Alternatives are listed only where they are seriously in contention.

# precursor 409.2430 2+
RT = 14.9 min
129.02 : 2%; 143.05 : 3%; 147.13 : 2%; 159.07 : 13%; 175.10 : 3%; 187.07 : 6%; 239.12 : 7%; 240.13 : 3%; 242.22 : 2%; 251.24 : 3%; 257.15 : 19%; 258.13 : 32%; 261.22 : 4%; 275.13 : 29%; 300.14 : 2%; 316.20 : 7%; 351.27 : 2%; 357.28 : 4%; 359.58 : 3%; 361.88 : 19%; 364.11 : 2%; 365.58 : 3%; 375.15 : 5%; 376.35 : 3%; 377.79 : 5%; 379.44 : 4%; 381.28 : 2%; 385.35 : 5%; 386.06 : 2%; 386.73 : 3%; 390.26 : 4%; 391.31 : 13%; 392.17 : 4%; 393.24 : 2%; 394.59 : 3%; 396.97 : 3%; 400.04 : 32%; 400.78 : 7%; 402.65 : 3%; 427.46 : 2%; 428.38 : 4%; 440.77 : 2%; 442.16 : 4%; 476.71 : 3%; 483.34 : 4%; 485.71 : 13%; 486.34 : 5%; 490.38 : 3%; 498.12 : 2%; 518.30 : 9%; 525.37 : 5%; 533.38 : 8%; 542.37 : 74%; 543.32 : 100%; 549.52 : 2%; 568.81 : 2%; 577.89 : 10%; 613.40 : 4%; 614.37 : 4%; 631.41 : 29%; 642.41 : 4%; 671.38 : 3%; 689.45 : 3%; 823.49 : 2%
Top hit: SVLKDQK
Match confidence: secure
Next best: none
Calculated mass: 816.4705 Da
Intensity explained: 53%
Protein: Aminomethyltransferase (gcvT, A6QH81)
Protein positions: 271-277
Protein's organism: Staphylococcus aureus
Interpreted peaks: 147.13 (y1); 159.07 (a2); 187.07 (b2); 257.15 (y2-H2O); 258.13 (y2-NH3); 275.13 (y2); 300.14 (b3); 316.20 (y5 2+); 390.26 (y3); 400.04 (p-H2O 2+); 428.38 (b4); 518.30 (y4); 525.37 (b5-H2O); 543.32 (b5); 613.40 (y5-H2O); 631.41 (y5); 671.38 (b6)

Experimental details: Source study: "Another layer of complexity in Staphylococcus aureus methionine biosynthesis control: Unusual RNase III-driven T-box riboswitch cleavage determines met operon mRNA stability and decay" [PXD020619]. The sample was taken from Staphylococcus aureus subsp. aureus str. Newman. Cleavage enzyme: trypsin. Fragmentation was carried out by CID. MS2 resolution: low (0.5 m/z tolerance).